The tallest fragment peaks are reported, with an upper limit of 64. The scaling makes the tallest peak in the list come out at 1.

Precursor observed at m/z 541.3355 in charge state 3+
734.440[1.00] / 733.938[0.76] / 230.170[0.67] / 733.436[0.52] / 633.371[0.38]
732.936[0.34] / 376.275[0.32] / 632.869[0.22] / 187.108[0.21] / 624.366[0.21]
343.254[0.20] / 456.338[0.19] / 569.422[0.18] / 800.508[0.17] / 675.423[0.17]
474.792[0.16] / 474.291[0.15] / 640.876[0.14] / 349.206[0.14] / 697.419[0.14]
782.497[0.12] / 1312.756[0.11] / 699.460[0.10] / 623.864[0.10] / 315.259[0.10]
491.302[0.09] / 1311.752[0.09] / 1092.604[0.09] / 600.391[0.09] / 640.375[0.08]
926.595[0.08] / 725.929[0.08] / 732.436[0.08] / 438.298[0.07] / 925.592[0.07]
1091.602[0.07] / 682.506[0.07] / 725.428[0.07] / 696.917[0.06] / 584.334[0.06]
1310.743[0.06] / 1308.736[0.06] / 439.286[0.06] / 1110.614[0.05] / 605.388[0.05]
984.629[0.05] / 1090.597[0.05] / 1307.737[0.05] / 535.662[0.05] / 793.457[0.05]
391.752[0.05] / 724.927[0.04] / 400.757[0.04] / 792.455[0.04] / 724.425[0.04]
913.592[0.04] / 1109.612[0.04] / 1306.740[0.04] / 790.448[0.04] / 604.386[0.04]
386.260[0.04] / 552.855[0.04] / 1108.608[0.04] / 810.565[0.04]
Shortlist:
#1 (tmt)-LLDYTLAINK(tmt), 0.90
Elemental formula: C70[13C]8H130N14[15N]2O20
Calculated mass: 1620.9856 Da
Error: -0.6 ppm
Backbone bonds with an ion: 3 of 9
Organism: Drosophila melanogaster
Residues the ladder does not order: D3-N9
Peak identities:
734.440[1.00] [?] / 733.938[0.76] [?] / 230.170[0.67] [intact tag] / 733.436[0.52] [?] / 633.371[0.38] [?]
732.936[0.34] [?] / 376.275[0.32] [y1] / 632.869[0.22] [?] / 187.108[0.21] [?] / 624.366[0.21] [?]
343.254[0.20] [b1] / 456.338[0.19] [b2] / 569.422[0.18] [?] / 800.508[0.17] [?] / 675.423[0.17] [?]
474.792[0.16] [?] / 474.291[0.15] [?] / 640.876[0.14] [?] / 349.206[0.14] [?] / 697.419[0.14] [?]
782.497[0.12] [?] / 1312.756[0.11] [?] / 699.460[0.10] [?] / 623.864[0.10] [?] / 315.259[0.10] [a1]
491.302[0.09] [?] / 1311.752[0.09] [?] / 1092.604[0.09] [?] / 600.391[0.09] [?] / 640.375[0.08] [y9^2]
926.595[0.08] [?] / 725.929[0.08] [?] / 732.436[0.08] [?] / 438.298[0.07] [?] / 925.592[0.07] [?]
1091.602[0.07] [?] / 682.506[0.07] [?] / 725.428[0.07] [?] / 696.917[0.06] [?] / 584.334[0.06] [?]
1310.743[0.06] [?] / 1308.736[0.06] [?] / 439.286[0.06] [?] / 1110.614[0.05] [?] / 605.388[0.05] [?]
984.629[0.05] [?] / 1090.597[0.05] [?] / 1307.737[0.05] [?] / 535.662[0.05] [p-NH3^3] / 793.457[0.05] [?]
391.752[0.05] [?] / 724.927[0.04] [?] / 400.757[0.04] [?] / 792.455[0.04] [?] / 724.425[0.04] [?]
913.592[0.04] [?] / 1109.612[0.04] [?] / 1306.740[0.04] [?] / 790.448[0.04] [?] / 604.386[0.04] [?]
386.260[0.04] [?] / 552.855[0.04] [?] / 1108.608[0.04] [?] / 810.565[0.04] [?]

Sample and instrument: In terms of species, the sample is from Drosophila melanogaster. Conditions of this sample: run type: fraction series; strain: w1118; material: thorax (skeletal muscle), male; mixed conditions: age 1 week and 8 weeks; fraction: 13. Protein digestion was performed with trypsin. Fragmentation was carried out by HCD, with Orbitrap Fusion as the instrument.